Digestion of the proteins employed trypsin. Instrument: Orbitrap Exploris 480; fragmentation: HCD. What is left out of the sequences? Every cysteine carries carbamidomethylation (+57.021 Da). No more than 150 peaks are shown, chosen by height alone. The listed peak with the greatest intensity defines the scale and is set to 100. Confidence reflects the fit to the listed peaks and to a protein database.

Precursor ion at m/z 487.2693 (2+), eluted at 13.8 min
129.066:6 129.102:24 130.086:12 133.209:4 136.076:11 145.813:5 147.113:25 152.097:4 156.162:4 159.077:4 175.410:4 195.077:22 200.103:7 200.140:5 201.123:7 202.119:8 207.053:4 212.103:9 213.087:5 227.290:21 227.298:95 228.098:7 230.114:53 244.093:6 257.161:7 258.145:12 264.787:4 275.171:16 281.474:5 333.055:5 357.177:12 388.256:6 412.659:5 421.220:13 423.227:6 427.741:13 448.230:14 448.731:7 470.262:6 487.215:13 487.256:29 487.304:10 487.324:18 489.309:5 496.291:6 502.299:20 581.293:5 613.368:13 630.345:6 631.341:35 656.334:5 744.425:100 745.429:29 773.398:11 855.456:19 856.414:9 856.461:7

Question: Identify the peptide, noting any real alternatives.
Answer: TQLENIQK
Probability correct: 99%

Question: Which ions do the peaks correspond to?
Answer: 129.102 [y1-H2O] | 130.086 [y1-NH3] | 147.113 [y1] | 202.119 [a2] | 212.103 [b2-H2O] | 213.087 [b2-NH3] | 230.114 [b2] | 244.093 [internal EN] | 257.161 [y2-H2O] | 258.145 [y2-NH3] | 275.171 [y2] | 357.177 [internal LEN] | 388.256 [y3] | 427.741 [y7-H2O++] | 470.262 [internal LENI] | 502.299 [y4] | 631.341 [y5] | 744.425 [y6] | 745.429 [y6 M+1] | 855.456 [y7-NH3] | 856.461 [y7-NH3 M+1]